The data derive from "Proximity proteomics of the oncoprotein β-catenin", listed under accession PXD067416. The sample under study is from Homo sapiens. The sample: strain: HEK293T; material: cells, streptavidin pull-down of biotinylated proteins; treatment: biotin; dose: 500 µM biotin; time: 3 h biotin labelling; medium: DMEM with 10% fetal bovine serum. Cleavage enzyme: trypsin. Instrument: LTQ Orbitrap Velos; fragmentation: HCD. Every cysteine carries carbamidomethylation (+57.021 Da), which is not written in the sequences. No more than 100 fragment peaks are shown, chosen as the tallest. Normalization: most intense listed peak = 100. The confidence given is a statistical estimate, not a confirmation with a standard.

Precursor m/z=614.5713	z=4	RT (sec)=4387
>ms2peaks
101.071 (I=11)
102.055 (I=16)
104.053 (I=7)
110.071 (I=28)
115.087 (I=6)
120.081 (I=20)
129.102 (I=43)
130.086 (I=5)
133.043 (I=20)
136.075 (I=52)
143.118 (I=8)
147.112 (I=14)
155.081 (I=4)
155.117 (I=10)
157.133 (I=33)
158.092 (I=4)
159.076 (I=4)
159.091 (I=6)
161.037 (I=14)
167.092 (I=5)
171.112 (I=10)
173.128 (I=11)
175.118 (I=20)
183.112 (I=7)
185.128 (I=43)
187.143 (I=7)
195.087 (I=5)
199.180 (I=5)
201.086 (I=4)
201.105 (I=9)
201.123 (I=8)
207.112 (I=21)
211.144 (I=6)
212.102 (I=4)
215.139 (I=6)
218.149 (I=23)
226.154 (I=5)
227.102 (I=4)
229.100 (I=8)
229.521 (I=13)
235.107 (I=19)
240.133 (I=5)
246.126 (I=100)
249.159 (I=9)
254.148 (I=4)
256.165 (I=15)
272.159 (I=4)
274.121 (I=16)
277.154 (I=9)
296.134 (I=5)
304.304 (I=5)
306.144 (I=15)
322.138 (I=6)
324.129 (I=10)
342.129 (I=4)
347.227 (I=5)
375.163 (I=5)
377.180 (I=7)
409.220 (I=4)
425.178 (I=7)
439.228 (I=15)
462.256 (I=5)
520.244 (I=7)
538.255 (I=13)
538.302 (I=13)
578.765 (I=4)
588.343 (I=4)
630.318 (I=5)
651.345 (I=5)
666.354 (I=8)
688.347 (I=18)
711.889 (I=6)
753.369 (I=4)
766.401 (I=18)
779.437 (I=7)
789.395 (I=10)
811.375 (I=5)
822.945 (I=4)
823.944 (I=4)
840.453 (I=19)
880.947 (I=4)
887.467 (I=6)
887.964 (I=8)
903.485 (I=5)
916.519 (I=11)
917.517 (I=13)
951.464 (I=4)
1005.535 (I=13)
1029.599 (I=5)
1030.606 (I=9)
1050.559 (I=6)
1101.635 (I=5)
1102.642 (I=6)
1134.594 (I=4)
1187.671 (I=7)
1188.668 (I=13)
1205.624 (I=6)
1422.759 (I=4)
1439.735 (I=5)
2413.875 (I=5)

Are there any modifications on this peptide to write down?
No.

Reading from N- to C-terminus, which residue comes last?
Arginine, R.

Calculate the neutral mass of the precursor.
It comes to 2454.256 Da, via (m/z − 1.00728) × 4.

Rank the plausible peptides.
CILTGHELPCRLPELQVYTR - 0.99

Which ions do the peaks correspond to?
imm(Q)	101.071
imm(E)	102.055
imm(H)	110.071
a1	133.043
imm(Y)	136.075
y1-NH3	158.092
y1	175.118
a2	246.126
internal-LTG-H2O	254.148
internal-LTG	272.159
b2	274.121
internal-TGH	296.134
internal-GHE	324.129
internal-LTGH	409.220
internal-TGHE	425.178
y3	439.228
y4	538.302
y5	666.354
internal-PCRLPE	753.369
y12 2+	766.401
y6	779.437
b7	811.375
y13 2+	822.945
y14 2+	887.467
y14 2+ isotope	887.964
y8	1005.535

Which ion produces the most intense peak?
The peak at m/z 246.126 is assigned to a2, which represents the first 2 residues (CI), charge 1+, minus CO.

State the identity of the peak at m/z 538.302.
m/z 538.302 is y4: the last 4 residues (VYTR), charge 1+.